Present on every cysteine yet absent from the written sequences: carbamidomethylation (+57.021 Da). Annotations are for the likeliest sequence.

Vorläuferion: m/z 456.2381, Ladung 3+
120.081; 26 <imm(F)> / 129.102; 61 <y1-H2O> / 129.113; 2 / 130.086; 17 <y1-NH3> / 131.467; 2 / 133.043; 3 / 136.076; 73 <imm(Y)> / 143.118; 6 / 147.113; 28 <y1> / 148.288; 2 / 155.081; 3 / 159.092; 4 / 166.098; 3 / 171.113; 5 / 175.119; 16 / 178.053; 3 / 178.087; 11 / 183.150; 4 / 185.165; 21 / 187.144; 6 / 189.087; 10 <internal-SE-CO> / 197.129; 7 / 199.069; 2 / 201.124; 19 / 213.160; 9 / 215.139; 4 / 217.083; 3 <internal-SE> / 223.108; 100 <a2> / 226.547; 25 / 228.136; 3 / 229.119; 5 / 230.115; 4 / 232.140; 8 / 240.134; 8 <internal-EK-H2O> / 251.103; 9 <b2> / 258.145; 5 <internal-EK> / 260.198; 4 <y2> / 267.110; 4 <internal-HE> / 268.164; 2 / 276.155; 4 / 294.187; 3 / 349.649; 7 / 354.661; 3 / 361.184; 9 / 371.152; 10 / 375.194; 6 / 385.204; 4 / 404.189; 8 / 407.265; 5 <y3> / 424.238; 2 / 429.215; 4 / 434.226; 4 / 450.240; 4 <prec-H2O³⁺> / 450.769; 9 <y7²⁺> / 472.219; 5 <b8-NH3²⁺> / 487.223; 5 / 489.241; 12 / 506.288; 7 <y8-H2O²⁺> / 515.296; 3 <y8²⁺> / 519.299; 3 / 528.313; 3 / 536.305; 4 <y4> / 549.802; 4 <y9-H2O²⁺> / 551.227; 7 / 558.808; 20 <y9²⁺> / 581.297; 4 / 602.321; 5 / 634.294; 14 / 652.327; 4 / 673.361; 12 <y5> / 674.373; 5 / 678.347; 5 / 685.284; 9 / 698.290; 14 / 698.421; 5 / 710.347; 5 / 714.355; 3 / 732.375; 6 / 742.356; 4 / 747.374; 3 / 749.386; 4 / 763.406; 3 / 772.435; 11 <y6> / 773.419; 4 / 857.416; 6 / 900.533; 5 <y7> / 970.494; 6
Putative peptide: SYSEKVHEFLK
Chance of being right: 0.99
PTMs: none
Elemental formula: C63H95N15O19
Calculated monoisotopic mass: 1365.6929 Da
Explained intensity: 53%
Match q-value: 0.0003
Source protein: Glucose-6-phosphate isomerase (pgi, A0ABX5QRV3)
Cleavage: one end was not made by the enzyme
Residues the ladder does not order: S1-Y2

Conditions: Species: Fervidobacterium changbaicum. Sample conditions: strain: CBS-1; genome: CP026721. The protein sample was treated with trypsin for digestion. Acquisition instrument: Orbitrap Exploris 480.